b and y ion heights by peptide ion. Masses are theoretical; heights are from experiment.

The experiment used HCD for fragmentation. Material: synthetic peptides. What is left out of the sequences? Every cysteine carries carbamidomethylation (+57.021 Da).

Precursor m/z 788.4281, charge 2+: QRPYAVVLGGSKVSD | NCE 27
221.077(3) y2
285.167(14) b2
320.145(2) y3
407.732(2) b7^2
448.240(6) y4
492.785(3) b9^2
521.296(1) b10^2
535.272(3) y5
564.812(2) b11^2
592.294(3) y6
616.320(5) b5
628.859(17) b12^2
649.315(14) y7
678.393(100) b13^2
715.389(15) b6
721.909(34) b14^2
762.399(10) y8
814.457(23) b7
861.468(4) y9
927.541(25) b8
984.562(9) b9
1041.584(12) b10
1128.616(21) b11
1256.711(6) b12

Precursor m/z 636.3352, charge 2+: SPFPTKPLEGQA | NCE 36
185.092(100) b2
218.114(5) y2
275.135(4) y3
332.160(26) b3
404.178(4) y4
429.213(3) b4
470.759(12) y9^2
517.262(4) y5
530.261(3) b5
614.314(78) y6
658.356(5) b6
742.409(17) y7
843.457(11) y8
868.493(4) b8
940.510(75) y9
997.535(5) b9
1054.557(5) b10
1087.578(18) y10

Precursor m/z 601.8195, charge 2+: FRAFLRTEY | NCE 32
182.081(43) y1
304.177(18) b2
396.237(24) b6^2
446.761(7) b7^2
511.283(45) b8^2
522.282(8) b4
528.285(13) y8^2
568.273(10) y4
635.366(22) b5
681.357(16) y5
828.425(33) y6
899.462(100) y7

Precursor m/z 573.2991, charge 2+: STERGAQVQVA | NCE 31
189.087(4) b2
189.123(29) y2
317.182(4) y3
365.678(23) b7^2
415.212(26) b8^2
474.231(4) b4
479.241(15) b9^2
528.775(7) b10^2
531.252(1) b5
602.289(11) b6
730.348(87) b7
829.416(67) b8
957.475(100) b9

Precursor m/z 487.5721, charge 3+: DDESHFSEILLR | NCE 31
175.119(28) y1
201.147(6) y3^2
231.061(29) b2
257.689(4) y4^2
288.203(44) y2
360.104(2) b3
401.287(100) y3
507.790(34) y8^2
514.371(47) y4
551.306(25) y9^2
584.195(9) b5
615.828(20) y10^2
643.414(20) y5
673.341(18) y11^2
730.446(45) y6
731.263(8) b6
818.295(6) b7
877.514(50) y7
947.338(14) b8
1014.573(3) y8
1060.422(3) b9
1101.605(1) y9

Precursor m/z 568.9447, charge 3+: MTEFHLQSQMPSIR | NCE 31
175.119(28) y1
233.095(16) b2
236.648(14) y4^2
288.203(4) y2
362.138(6) b3
375.235(13) y3
472.288(100) y4
598.814(25) y10^2
603.328(36) y5
646.265(5) b5
672.348(18) y11^2
731.387(9) y6
736.869(15) y12^2
759.349(7) b6
787.393(39) y13^2
818.419(32) y7
887.408(6) b7
946.477(28) y8
974.440(3) b8
1059.562(23) y9
1102.499(7) b9
1196.620(3) y10

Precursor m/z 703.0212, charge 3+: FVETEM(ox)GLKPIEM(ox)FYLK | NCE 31
147.113(61) y1
247.144(88) b2
260.197(46) y2
376.187(14) b3
423.260(23) y3
528.775(10) y8^2
570.329(17) y4
592.823(10) y9^2
606.277(3) b5
677.876(7) y11^2
717.364(14) y5
751.393(25) y12^2
815.915(10) y13^2
846.407(20) y6
866.438(48) y14^2
930.960(100) y15^2
959.491(6) y7
980.494(17) y16^2
980.975(23) b16^2
1051.513(3) b9
1056.543(96) y8
1184.638(22) y9
1354.744(4) y11

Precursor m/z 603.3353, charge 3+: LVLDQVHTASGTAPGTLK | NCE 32
147.113(9) y1
213.160(51) b2
258.163(2) y5^2
260.197(8) y2
361.245(3) y3
418.266(2) y4
515.319(45) y5
570.804(25) y12^2
586.356(7) y6
620.338(5) y13^2
684.367(8) y14^2
687.404(3) y7
741.881(26) y15^2
744.425(9) y8
798.423(100) y16^2
831.457(17) y9
847.957(14) y17^2
902.494(18) y10
1003.542(24) y11
1140.601(18) y12
1239.669(2) y13

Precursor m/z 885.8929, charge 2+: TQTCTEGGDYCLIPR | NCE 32
175.119(14) y1
230.114(70) b2
272.172(100) y2
331.161(21) b3
385.256(20) y3
491.192(3) b4
498.340(7) y4
592.240(3) b5
658.370(13) y5
821.434(41) y6
936.461(10) y7
993.482(20) y8
1050.504(84) y9
1179.546(46) y10
1280.594(50) y11
1440.625(35) y12
1541.672(50) y13

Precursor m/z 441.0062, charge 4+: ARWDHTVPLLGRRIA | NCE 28
228.146(1) b2
299.199(4) y8^3
333.659(18) b5^2
359.240(1) y3
384.183(21) b6^2
399.769(2) y7^2
411.591(6) y11^3
433.717(6) b7^2
448.295(100) y8^2
497.830(25) y9^2
529.252(15) b4
538.785(2) b9^2
548.353(40) y10^2
616.883(2) y11^2
666.311(5) b5